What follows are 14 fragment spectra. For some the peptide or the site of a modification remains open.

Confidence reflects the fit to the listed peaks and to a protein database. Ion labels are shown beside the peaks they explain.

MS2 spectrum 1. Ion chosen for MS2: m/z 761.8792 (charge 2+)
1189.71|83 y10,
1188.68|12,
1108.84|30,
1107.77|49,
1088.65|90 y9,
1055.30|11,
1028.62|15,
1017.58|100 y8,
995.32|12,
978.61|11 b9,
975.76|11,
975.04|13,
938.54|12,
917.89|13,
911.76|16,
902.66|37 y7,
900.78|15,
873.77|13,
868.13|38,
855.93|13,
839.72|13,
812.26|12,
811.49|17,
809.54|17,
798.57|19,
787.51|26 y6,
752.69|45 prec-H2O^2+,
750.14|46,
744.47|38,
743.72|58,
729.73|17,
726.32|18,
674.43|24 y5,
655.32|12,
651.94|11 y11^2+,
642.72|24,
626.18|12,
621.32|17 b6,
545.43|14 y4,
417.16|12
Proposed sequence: YGLTADDIENYLK(+8)
Est. probability: 99%

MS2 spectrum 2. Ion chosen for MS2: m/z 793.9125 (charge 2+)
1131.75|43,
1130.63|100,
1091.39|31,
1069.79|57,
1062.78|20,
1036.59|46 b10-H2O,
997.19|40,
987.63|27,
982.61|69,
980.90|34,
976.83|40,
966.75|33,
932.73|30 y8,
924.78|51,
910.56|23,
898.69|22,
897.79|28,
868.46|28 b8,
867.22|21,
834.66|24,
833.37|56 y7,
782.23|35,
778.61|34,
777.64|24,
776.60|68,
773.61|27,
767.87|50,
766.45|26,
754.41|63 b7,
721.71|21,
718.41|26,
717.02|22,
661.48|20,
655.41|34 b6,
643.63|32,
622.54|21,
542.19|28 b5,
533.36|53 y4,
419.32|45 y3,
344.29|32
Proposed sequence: (+26)-SGEIELVNSVNPFR
Est. probability: 35%

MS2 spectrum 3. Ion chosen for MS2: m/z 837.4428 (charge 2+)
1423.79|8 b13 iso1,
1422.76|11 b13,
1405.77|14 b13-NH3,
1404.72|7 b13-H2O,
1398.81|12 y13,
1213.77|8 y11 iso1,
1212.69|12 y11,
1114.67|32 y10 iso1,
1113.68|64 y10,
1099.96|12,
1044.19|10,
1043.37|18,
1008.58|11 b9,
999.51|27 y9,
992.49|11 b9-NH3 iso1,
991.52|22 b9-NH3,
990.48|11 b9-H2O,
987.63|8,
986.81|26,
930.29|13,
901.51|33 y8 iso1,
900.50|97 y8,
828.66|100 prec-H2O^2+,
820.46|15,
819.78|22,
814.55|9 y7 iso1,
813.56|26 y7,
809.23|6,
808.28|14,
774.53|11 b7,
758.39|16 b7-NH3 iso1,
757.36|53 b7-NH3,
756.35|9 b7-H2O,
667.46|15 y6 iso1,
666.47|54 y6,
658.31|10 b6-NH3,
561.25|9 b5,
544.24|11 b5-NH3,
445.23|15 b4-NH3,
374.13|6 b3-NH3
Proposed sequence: QFDAVNVSFPGFLPK(+8)
Est. probability: 99%

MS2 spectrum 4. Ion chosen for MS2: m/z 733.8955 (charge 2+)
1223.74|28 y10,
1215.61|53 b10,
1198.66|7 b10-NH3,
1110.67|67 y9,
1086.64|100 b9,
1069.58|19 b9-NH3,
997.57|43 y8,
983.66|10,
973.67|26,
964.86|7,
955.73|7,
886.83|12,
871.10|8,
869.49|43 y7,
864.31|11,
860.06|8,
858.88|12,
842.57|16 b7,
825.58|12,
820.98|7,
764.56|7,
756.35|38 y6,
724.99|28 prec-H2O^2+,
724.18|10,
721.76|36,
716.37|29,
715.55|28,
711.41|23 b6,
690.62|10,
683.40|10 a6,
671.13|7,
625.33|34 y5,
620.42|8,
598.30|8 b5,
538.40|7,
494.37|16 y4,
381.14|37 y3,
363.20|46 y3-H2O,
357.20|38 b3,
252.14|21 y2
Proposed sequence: NEILQLMMLEPK(+8)
Est. probability: 99%

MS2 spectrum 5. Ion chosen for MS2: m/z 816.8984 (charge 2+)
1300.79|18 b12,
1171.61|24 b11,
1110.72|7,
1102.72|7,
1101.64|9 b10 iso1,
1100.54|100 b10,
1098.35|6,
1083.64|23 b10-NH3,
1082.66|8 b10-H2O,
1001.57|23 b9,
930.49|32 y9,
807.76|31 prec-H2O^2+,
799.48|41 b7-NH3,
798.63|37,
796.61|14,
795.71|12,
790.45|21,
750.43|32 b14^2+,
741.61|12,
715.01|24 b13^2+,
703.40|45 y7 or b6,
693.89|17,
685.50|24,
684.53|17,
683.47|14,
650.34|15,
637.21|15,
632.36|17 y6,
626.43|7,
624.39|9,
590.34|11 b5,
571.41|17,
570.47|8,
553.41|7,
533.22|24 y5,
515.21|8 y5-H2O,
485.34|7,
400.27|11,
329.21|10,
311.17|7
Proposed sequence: MNKTDLINAVAEQAD
Est. probability: 99%

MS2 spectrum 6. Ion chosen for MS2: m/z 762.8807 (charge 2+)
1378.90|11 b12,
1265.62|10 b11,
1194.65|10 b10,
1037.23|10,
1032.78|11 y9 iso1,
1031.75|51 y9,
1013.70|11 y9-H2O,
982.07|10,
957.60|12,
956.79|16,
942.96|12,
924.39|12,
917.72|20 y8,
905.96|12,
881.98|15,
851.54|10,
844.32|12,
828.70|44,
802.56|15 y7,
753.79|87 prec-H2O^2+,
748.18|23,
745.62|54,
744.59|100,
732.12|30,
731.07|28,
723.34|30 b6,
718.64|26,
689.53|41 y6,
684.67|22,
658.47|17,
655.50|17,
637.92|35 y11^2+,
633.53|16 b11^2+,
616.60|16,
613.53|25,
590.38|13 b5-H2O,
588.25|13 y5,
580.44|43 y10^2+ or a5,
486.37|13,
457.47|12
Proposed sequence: SYDKNDITQEAIK
Est. probability: 99%

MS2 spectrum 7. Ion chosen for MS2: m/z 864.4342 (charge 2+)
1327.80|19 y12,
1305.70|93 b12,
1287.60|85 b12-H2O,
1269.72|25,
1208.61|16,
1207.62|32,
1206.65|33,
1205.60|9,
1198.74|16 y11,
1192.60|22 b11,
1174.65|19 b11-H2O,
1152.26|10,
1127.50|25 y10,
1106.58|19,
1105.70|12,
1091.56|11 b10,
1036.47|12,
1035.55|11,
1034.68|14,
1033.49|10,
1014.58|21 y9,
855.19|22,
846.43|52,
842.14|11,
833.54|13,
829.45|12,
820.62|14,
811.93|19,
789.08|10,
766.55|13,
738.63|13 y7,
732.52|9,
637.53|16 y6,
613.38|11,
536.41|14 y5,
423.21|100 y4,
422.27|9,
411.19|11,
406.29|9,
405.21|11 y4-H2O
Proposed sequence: AETVEALM(ox)ETTLPNGK(+8)
Est. probability: 99%

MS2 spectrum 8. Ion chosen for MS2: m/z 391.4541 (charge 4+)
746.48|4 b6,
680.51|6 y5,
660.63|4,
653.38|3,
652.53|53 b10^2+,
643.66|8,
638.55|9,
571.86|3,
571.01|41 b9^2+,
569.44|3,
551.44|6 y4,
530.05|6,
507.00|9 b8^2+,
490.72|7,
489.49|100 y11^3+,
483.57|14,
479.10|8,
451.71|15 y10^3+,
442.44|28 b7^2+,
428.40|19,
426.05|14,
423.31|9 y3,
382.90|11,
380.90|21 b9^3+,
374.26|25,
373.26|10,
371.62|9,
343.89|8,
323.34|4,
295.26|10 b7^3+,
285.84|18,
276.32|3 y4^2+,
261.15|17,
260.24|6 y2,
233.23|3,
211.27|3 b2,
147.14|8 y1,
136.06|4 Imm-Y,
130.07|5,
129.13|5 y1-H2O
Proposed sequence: PLRSEYHEQYLK
Est. probability: 99%

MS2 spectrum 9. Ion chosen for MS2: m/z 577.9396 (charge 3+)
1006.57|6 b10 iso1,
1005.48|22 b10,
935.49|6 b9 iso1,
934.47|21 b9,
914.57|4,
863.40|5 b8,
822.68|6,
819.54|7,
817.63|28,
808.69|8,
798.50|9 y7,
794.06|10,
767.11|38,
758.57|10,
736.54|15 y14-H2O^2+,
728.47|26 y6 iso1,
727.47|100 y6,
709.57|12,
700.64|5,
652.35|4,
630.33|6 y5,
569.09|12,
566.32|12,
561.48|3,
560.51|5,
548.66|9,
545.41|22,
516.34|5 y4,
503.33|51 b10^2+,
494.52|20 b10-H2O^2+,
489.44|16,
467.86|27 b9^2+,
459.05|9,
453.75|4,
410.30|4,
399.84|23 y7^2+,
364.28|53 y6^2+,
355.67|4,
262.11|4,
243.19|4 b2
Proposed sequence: (cam)-GKFDDEGGAAPNNNLR
Est. probability: 30%

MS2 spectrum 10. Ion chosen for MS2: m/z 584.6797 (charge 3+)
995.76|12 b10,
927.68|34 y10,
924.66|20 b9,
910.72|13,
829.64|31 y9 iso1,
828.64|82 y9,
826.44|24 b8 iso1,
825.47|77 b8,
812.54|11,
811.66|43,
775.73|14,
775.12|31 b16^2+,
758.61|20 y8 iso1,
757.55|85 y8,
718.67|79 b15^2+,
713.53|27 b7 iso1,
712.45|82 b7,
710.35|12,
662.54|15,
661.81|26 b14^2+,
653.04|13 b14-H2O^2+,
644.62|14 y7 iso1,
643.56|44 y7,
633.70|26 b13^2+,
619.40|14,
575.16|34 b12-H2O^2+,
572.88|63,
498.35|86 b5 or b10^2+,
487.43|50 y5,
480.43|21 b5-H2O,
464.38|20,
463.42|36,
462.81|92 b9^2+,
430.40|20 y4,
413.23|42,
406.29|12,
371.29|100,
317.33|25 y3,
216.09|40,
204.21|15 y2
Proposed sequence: (+26)-LGTSIVDIVANGVGLLGK
Est. probability: 70%

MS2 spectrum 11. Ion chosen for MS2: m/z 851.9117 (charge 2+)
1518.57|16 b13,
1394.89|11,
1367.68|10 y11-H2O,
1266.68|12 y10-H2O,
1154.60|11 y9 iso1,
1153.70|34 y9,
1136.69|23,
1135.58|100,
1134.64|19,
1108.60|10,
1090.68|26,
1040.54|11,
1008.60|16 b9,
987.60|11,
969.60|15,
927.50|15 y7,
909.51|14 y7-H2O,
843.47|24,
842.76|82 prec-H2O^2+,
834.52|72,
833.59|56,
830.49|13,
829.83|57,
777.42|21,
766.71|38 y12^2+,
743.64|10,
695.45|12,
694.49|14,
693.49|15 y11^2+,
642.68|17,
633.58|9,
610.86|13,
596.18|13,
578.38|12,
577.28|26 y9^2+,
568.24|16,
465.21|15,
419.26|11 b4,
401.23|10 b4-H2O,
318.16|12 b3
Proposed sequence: AVFTMPETMSQER(+10)R(+10)
Est. probability: 99%

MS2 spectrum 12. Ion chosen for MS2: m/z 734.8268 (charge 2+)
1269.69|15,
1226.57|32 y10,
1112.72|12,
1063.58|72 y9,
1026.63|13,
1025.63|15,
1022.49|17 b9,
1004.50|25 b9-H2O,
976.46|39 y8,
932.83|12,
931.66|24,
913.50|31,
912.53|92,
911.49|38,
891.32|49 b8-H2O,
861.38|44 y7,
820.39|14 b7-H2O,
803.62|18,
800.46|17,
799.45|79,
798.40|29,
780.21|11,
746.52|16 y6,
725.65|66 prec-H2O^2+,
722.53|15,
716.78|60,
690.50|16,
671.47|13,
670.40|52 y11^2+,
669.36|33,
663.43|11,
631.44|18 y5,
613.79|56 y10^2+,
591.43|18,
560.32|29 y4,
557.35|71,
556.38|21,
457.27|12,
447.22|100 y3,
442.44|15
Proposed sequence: ELYSDDDAIFDR(+10)
Est. probability: 99%

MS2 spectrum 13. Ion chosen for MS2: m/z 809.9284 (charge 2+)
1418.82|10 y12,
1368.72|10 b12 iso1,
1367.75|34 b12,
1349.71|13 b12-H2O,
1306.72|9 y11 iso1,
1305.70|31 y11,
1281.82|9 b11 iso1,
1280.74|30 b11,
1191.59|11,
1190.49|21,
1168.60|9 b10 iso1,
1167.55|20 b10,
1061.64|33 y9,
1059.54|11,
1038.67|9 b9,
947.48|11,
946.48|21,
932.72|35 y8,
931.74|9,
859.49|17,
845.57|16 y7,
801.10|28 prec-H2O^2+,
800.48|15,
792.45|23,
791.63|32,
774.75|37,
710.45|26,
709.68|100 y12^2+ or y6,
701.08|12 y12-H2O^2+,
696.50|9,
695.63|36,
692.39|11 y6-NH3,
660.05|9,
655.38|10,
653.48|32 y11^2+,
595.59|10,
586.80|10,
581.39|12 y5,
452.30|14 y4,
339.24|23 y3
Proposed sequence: SLLDEESK(+8)QEISPK(+8)
Est. probability: 99%

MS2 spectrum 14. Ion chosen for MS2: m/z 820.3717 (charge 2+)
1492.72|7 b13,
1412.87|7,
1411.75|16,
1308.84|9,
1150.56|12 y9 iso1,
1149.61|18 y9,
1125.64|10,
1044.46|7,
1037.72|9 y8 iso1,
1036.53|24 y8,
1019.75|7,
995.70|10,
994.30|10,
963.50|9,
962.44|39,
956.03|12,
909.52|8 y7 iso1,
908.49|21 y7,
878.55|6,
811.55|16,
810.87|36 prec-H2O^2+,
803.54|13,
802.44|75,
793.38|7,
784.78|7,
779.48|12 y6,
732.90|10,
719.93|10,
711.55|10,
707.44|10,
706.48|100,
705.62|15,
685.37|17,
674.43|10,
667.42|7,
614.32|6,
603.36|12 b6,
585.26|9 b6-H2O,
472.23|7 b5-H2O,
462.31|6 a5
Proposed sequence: DTDSALQENEELFK as its M+1 isotope
Est. probability: 65%
Lower-ranked matches: DTDSALQ(deam)ENEELFK (confidence 20%)
Either deamidation, or the instrument picked a heavier isotope.

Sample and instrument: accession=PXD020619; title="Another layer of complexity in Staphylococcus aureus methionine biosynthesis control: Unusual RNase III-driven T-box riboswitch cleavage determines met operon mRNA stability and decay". The sample was obtained from Staphylococcus aureus subsp. aureus str. Newman. Proteins were digested with trypsin. Fragments were measured at unit resolution, so match them within 0.5 m/z.